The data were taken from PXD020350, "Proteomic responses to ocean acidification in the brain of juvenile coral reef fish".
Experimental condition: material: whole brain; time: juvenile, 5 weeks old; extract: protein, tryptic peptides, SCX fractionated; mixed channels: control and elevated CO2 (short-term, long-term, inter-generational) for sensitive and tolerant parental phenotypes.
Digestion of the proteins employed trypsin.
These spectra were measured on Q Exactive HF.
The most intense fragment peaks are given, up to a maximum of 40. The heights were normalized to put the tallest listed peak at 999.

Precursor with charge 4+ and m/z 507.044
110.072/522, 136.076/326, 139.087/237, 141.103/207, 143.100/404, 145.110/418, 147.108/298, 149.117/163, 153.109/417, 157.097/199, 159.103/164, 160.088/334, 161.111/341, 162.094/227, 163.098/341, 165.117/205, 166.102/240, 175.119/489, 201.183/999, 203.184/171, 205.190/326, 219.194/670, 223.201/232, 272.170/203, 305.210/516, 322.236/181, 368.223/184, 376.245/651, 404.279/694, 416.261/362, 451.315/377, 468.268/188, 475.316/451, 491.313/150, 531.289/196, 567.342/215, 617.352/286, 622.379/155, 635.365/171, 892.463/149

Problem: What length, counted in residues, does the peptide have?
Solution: 15 residues long.

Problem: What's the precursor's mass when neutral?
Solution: From (m/z − 1.00728) × 4 we get 2024.147 Da.

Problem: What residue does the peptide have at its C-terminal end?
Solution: It is arginine (R).

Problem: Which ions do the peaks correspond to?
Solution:
y1 +R: 175.119
y4 +ALG: 416.261
y5 +D: 531.289
y8^2 +IGK(itraq8): 567.342
b1 +(itraq8)-V: 404.279
b2 +S: 491.313
b4 +GS: 635.365
b7 +AAD: 892.463
b4-H2O: 617.352
intact tag: 305.210

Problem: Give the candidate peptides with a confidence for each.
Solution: (itraq8)-VSGSAADIGK(itraq8)DALGR 0.99

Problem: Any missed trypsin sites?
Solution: 1: after K10.

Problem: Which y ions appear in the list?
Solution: y1, y4, y5 and y8.